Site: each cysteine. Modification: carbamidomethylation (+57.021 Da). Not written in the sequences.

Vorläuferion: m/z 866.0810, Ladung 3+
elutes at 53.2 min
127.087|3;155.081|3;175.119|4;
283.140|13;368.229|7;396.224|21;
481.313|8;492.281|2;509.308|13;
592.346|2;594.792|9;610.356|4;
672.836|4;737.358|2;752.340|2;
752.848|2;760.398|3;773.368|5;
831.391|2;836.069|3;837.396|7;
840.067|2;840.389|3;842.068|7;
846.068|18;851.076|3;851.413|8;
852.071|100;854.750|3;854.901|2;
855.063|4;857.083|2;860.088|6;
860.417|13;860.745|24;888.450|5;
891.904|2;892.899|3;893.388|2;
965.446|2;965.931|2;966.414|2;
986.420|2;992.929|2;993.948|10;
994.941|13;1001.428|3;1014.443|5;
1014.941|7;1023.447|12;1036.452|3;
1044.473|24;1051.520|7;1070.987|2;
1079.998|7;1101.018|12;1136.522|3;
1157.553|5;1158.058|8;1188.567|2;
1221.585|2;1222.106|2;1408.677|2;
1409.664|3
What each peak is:
y1	175.12
y6	760.40
y7	888.45
y8	1051.52
y9	1188.57
y9++	594.79
y11++	672.84
y12++	737.36
y15++	891.90
y16++	965.45
y17++	993.95
y18++	1044.47
y19++	1101.02
y20++	1157.55
y21++	1221.59
b2	155.08
b3	283.14
b4	396.22
b5	509.31
b6	610.36
b14	1408.68
b15++	773.37
b16++	854.90
b5-NH3	492.28
b6-H2O	592.35
a2	127.09
a4	368.23
a5	481.31
precursor-H2O+++	860.09
precursor-NH3+++	860.42
precursor-NH3+++ isotope	860.75
y20++ isotope	1158.06
Suggested sequence: GPQLITGFSAEEGVHYQNETIQR and a sodium ion in place of a proton (+21.982 Da), position not fixed by the fragments (probable, 90%)

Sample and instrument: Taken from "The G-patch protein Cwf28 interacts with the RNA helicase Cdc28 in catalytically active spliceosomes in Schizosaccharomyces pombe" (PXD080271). Source species: Schizosaccharomyces pombe. The study asks which proteins associate with the essential fission yeast G-patch protein Cwf28, to place it within the spliceosome. Native Cwf28-containing complexes were isolated by tandem affinity purification from a TAP-tagged strain and identified by LC-MS/MS. Two biological replicates were each measured in technical duplicate, with no control pulldown. Sample details: strain: h- cwf28-TAP::KanMX4; genotype: Cwf28 C-terminally TAP-tagged; material: tandem affinity purification eluate from cells; treatment: bait: Cwf28-TAP; medium: YE + 5S, 32 °C; extract: tandem affinity purification, tryptic digest. The digest was prepared with trypsin. Run on LTQ Orbitrap Elite, fragmented with HCD.